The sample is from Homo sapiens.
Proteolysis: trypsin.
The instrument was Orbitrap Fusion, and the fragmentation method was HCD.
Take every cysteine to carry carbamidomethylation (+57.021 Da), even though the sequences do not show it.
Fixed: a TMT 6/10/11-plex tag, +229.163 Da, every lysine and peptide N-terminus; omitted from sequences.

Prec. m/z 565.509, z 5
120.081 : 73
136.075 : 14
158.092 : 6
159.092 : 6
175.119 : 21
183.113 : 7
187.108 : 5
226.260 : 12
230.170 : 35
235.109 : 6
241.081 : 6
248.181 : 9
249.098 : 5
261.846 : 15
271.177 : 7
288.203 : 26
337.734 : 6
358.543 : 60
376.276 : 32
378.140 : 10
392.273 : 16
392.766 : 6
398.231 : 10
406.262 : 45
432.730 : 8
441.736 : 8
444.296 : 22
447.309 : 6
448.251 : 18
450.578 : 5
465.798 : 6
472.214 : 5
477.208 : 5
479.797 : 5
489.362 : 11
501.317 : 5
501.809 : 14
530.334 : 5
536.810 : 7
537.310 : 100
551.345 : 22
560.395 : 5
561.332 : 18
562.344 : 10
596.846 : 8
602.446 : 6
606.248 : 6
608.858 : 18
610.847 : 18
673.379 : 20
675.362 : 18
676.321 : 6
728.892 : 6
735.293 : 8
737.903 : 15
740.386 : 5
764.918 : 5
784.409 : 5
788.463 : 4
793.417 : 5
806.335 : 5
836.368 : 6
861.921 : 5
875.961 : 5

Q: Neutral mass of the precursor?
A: Mass (neutral) 2822.509 Da, computed as (m/z − 1.00728) × 5.

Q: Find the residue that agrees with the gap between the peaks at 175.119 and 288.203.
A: Here the gap is 113.084, a match for leucine or isoleucine (L/I) with its residue mass of 113.084.

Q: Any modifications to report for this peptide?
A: No reportable modification.

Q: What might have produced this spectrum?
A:
- KSHFDFEEEDVDKLEIR, 99%

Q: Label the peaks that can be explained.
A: F immonium at 120.081 | y1-17 at 158.092 | y1 at 175.119 | intact tag at 230.170 | b3(3+) at 271.177 | y2 at 288.203 | b2(2+) at 337.734 | b5(3+) at 358.543 | b3(2+) at 406.262 | y5(2+) at 444.296 | b7(3+) at 450.578 | b4(2+) at 479.797 | y6(2+) at 501.809 | y4 at 530.334 | b5(2+) at 537.310 | y7(2+) at 551.345 | y8(2+) at 608.858 | b6(2+) at 610.847 | y9(2+) at 673.379 | b7(2+) at 675.362 | y10-18(2+) at 728.892 | y10(2+) at 737.903 | y11-18(2+) at 793.417 | b10(2+) at 861.921 | y12(2+) at 875.961

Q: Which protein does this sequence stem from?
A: Ras GTPase-activating protein 3 (RASA3, Q14644), residues 211 to 227.

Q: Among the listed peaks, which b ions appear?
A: b2, b3, b4, b5, b6, b7 and b10.

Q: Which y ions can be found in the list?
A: y1, y2, y4, y5, y6, y7, y8, y9, y10 and y12.

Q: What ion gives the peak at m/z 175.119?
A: The ion y1 accounts for m/z 175.119: the last residue (R), charge 1+.